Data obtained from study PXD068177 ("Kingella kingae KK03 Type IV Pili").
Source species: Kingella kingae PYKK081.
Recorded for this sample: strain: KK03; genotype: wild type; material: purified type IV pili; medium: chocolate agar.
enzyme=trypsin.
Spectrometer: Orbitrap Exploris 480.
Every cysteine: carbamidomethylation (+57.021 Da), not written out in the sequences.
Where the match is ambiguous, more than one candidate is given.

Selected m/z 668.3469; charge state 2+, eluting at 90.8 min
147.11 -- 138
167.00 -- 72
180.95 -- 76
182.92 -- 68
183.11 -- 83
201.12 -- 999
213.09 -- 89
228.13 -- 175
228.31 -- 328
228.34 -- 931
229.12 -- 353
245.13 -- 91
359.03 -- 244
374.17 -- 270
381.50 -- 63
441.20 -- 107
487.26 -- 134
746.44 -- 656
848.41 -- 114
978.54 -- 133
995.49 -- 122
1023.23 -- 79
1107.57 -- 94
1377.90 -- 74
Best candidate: DIETMPFEIIK
ID confidence: strong
Other candidates: none found
Molecular formula: C61H98N12O19S | Calculated mass: 1334.6792 Da | Precursor error: +0.0 ppm | Matched intensity: 54% | Cleavages seen: 4 of 10 | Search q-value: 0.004 | Protein match: Chaperone protein DnaK (dnaK, A0AAX2J2T9) | Location: 84-94 | Organism: Kingella kingae | Measured neutral mass: 1334.679 Da
Assigned peaks: 147.11: y1 +K, 746.44: y6, 978.54: y8 +TM, 1107.57: y9 +E, 229.12: b2 +DI, 441.20: b4-H2O, 201.12: a2, 245.13: internal PF, 374.17: internal PFE, 487.26: internal PFEI